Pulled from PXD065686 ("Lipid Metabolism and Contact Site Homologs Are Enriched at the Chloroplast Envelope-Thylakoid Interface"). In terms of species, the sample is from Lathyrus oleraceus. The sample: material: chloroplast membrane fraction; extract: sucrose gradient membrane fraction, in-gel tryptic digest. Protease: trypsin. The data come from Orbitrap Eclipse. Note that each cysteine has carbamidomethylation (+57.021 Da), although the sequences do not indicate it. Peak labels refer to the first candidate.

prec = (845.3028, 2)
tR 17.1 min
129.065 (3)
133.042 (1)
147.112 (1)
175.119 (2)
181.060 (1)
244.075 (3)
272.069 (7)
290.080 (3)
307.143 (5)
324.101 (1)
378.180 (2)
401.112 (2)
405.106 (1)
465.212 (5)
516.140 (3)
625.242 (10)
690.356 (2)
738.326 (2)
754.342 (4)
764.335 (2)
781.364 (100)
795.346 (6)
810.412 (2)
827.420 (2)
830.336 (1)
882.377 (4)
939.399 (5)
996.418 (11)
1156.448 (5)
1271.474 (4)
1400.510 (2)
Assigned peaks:
147.112: y1 +K
307.143: y2 +C
378.180: y3 +A
465.212: y4 +S
625.242: y5 +C
738.326: y6 +I
795.346: y7 +G
882.377: y8 +S
939.399: y9 +G
996.418: y10 +G
1156.448: y11 +C
1271.474: y12 +D
1400.510: y13 +E
290.080: b2 +EC
272.069: b2-H2O
401.112: b3-H2O
516.140: b4-H2O
405.106: internal CED
133.042: immonium C(cam)
Ranked matches:
* ECEDCGGSGICSACK: near certain, 99%
Modified residues: only the fixed ones | Intensity explained: 39% | Cleavages seen: 13 of 14 | Protein: DUF7895 domain-containing protein (KIW84_074641, A0A9D4VS05) | Measured neutral mass: 1688.591 Da